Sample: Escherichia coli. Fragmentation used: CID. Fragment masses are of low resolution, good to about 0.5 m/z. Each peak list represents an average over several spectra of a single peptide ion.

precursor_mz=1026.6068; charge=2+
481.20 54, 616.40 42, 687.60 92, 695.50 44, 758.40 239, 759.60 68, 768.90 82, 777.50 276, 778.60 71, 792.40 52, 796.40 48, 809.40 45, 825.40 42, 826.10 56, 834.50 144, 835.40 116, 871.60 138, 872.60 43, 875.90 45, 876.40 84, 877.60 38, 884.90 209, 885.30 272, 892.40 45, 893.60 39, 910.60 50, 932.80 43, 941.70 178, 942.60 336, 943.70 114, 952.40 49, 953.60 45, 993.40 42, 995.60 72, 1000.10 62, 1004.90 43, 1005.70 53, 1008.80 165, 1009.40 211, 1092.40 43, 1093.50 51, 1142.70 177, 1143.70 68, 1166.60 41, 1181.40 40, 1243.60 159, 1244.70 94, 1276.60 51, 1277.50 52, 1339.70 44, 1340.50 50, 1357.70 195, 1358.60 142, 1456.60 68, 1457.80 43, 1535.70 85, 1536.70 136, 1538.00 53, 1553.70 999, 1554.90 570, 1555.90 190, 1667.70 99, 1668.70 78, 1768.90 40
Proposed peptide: GIITNPVNTTVAIAAEVLKK (99%)
Molecular formula: C92H162N24O28
Monoisotopic mass: 2051.1990 Da
Protein: Malate dehydrogenase (mdh, P61889)
Position in protein: 115-134
What each peak is:
481.20 54 "b5-H2O+", 616.40 42 "y5+", 687.60 92 "y6+", 695.50 44 "b7+", 758.40 239 "y7+", 759.60 68 "y7+ iso1", 768.90 82 "none", 777.50 276 "y15++", 778.60 71 "none", 792.40 52 "b8-NH3+", 796.40 48 "none", 809.40 45 "b8+", 825.40 42 "none", 826.10 56 "none", 834.50 144 "y16++", 835.40 116 "none", 871.60 138 "y8+", 872.60 43 "y8+ iso1", 875.90 45 "none", 876.40 84 "none", 877.60 38 "none", 884.90 209 "none", 885.30 272 "y17++", 892.40 45 "b9-H2O+", 893.60 39 "none", 910.60 50 "b9+", 932.80 43 "none", 941.70 178 "y18++", 942.60 336 "y9+", 943.70 114 "y9+ iso1", 952.40 49 "none", 953.60 45 "none", 993.40 42 "b10-H2O+", 995.60 72 "none", 1000.10 62 "none", 1004.90 43 "none", 1005.70 53 "none", 1008.80 165 "none", 1009.40 211 "none", 1092.40 43 "b11-H2O+", 1093.50 51 "b11-NH3+", 1142.70 177 "y11+", 1143.70 68 "y11+ iso1", 1166.60 41 "none", 1181.40 40 "b12+", 1243.60 159 "y12+", 1244.70 94 "y12+ iso1", 1276.60 51 "b13-H2O+", 1277.50 52 "b13-NH3+", 1339.70 44 "y13-H2O+", 1340.50 50 "none", 1357.70 195 "y13+", 1358.60 142 "y13+ iso1", 1456.60 68 "none", 1457.80 43 "none", 1535.70 85 "y15-H2O+", 1536.70 136 "y15-NH3+", 1538.00 53 "none", 1553.70 999 "y15+", 1554.90 570 "none", 1555.90 190 "none", 1667.70 99 "y16+", 1668.70 78 "y16+ iso1", 1768.90 40 "y17+"